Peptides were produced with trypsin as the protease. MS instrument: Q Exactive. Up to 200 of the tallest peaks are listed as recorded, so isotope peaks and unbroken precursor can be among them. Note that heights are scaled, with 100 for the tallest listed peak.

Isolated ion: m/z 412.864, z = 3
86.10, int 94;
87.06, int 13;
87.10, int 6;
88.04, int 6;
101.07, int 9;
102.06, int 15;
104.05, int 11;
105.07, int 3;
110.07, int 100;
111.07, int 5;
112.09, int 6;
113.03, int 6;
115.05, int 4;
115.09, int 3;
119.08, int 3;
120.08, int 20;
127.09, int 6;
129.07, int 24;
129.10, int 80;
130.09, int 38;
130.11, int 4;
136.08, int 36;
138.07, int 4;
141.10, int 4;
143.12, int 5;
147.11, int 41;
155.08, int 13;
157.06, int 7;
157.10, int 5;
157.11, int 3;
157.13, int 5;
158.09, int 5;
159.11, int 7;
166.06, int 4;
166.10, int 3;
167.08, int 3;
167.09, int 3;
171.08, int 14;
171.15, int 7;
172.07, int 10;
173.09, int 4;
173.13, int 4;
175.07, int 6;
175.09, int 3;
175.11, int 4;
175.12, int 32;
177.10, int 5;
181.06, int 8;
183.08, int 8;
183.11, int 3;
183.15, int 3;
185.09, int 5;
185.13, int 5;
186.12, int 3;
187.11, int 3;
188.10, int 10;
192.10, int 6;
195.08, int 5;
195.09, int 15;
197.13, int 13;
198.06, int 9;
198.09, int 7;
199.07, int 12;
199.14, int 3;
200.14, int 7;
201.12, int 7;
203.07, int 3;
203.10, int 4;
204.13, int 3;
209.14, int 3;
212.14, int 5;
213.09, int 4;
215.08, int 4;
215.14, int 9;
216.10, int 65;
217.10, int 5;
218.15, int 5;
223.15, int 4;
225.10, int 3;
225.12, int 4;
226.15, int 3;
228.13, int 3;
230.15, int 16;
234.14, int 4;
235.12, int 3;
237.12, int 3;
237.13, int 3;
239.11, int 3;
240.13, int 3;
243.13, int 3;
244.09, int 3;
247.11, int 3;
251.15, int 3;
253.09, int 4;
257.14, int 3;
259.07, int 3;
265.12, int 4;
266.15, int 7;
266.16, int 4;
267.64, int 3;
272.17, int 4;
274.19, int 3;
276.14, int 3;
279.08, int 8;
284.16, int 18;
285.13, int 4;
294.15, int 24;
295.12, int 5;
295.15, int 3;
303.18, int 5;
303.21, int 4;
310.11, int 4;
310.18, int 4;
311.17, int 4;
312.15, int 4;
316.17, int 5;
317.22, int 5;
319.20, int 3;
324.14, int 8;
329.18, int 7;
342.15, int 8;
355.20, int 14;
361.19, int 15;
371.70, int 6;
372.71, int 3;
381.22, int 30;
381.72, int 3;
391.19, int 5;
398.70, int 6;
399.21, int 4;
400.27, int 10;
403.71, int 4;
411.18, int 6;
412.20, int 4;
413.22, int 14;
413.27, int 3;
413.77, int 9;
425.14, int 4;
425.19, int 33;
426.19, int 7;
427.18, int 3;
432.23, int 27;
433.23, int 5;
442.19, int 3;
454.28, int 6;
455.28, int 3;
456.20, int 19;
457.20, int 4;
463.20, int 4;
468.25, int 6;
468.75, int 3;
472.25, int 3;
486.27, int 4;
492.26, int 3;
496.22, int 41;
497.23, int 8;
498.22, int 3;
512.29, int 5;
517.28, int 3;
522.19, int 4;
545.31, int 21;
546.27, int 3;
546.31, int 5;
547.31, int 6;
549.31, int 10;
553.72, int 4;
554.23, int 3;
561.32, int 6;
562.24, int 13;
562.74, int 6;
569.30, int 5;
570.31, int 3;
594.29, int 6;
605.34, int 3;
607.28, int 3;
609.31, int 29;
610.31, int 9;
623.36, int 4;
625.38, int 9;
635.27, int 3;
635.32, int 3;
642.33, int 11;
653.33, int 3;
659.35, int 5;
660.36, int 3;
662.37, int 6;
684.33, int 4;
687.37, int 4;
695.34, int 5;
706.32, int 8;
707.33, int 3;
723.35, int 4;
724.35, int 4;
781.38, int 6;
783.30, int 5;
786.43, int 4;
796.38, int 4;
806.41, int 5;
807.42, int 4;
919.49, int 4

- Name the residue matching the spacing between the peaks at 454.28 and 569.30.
  The two peaks differ by 115.02; this matches aspartate (D), residue mass 115.03.

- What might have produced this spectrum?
  HGFNPDDHGLK
Posterior probability: 99%

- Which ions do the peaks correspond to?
  110.07 Imm-H | 86.10 Imm-L/I | 129.10 y1-H2O | 147.11 y1 | 130.09 y1-NH3 | 120.08 Imm-F | 456.20 b4 | 195.09 b2 | 87.06 Imm-N | 342.15 b3 | 324.14 b3-H2O | 159.11 y3^2 | 454.28 y4 | 781.38 y7 | 88.04 Imm-D | 87.10 Imm-L/I+i | 391.19 y7^2 | 317.22 y3 | 783.30 b7 | 569.30 y5 | 111.07 Imm-H+i | 130.11 y1-H2O+i | 425.14 DDHG internal | 457.20 b4+i | 310.11 DHG internal | 522.19 PDDHG internal | 684.33 y6 | 635.27 PDDHGL internal | 455.28 y4+i | 167.09 a2 | 570.31 y5+i

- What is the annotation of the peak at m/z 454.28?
  The peak at m/z 454.28 is assigned to y4, which represents the last 4 residues (HGLK), charge 1+.

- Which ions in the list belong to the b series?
  b2, b3, b4 and b7.